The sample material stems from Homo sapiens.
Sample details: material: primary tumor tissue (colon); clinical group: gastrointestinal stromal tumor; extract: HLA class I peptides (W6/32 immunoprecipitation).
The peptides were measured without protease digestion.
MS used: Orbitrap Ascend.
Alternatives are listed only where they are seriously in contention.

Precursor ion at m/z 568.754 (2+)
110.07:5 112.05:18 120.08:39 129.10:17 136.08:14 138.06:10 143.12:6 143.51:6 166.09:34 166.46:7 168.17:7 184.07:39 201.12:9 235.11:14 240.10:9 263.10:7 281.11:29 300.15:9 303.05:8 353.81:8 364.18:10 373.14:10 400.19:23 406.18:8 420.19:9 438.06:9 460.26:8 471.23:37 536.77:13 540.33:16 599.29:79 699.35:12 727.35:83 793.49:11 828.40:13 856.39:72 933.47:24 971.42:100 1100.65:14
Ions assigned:
y1 166.09
y2 281.11
b3 400.19
b4 471.23
b5 599.29
b5++ 300.15
b6 727.35
b6++ 364.18
b7 856.39
b8 971.42
y2-H2O 263.10
b7-NH3++ 420.19
a7 828.40
internal QED 373.14
immonium F 120.08
Ranking:
1. RQDAQQEDF - 0.99
Mods: none
Chemical formula: C46H69N15O19
Monoisotopic mass: 1135.4894 Da
Matched intensity: 65%
Backbone bonds with an ion: 6 of 8
Protein match: Interferon regulatory factor 3 (IRF3, Q14653)
Residues: 43-51
Taxon: Homo sapiens
Precursor neutral mass: 1135.493 Da